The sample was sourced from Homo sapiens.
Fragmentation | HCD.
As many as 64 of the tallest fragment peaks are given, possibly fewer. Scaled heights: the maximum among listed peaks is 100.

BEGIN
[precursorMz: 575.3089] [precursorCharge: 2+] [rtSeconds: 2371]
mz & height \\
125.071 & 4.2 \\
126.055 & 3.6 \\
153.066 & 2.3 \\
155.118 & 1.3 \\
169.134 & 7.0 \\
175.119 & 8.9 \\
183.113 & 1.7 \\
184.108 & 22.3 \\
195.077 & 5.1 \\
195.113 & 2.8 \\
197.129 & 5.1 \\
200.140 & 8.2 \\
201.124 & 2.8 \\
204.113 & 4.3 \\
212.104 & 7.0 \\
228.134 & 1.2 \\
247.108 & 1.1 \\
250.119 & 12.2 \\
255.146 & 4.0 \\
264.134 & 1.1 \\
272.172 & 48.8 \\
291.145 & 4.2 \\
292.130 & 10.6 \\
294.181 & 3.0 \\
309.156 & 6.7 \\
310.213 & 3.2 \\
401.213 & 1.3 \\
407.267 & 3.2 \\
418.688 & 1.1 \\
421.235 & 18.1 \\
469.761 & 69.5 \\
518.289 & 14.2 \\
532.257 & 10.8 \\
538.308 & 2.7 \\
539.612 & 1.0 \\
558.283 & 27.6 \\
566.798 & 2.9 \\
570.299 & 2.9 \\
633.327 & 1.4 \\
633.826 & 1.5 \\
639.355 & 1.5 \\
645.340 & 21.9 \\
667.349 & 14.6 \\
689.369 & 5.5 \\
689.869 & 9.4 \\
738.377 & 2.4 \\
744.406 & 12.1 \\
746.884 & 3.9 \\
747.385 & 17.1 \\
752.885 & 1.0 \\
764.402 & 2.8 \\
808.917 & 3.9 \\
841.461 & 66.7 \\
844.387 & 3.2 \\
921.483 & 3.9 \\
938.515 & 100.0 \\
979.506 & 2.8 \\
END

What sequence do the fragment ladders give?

The uncharged mass of the precursor at m/z 575.3089 (2+) is 1148.603 Da.

y series, C-terminal residue first, counted from water plus a proton (19.018):
y1 175.119: +156.101 = R
y2 272.172: +97.053 = P
y3 401.213: +129.041 = E
y4 532.257: +131.044 = M
y5 645.340: +113.083 = L/I
y6 744.406: +99.066 = V
y7 841.461: +97.055 = P
y8 938.515: +97.054 = P
Difference between MH+ and the last y ion: 211.10 = a gap, perhaps N + P

For the b series, read from the N-terminus and start from a proton (1.007):
b2 212.104: +211.097 = a gap, perhaps N + P
b3 309.156: +97.052 = P

So far the sequence reads (211.097 Da)PPVLMEPR, with masses in place of the unread parts. L is written for L/I.

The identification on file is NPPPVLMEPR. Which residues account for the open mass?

NP weighs 211.096, for the gap of 211.097.
Total: 1148.601 Da calculated, 1148.603 Da from the precursor.

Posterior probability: 0.99
Annotated peaks: [(169.134, "internal PV-CO"), (175.119, "y1+"), (184.108, "a2+"), (195.077, "b2-NH3+"), (195.113, "internal PP"), (197.129, "internal PV"), (212.104, "b2+"), (255.146, "y2-NH3+"), (272.172, "y2+"), (291.145, "b3-H2O+"), (292.130, "b3-NH3+"), (294.181, "internal PPV"), (309.156, "b3+"), (310.213, "internal PVL"), (401.213, "y3+"), (407.267, "internal PPVL"), (421.235, "y7++"), (469.761, "y8++"), (518.289, "y9++"), (532.257, "y4+"), (538.308, "internal PPVLM"), (566.798, "prec-NH3++"), (570.299, "internal PVLME"), (645.340, "y5+"), (667.349, "internal PPVLME"), (744.406, "y6+"), (841.461, "y7+"), (921.483, "y8-NH3+"), (938.515, "y8+")]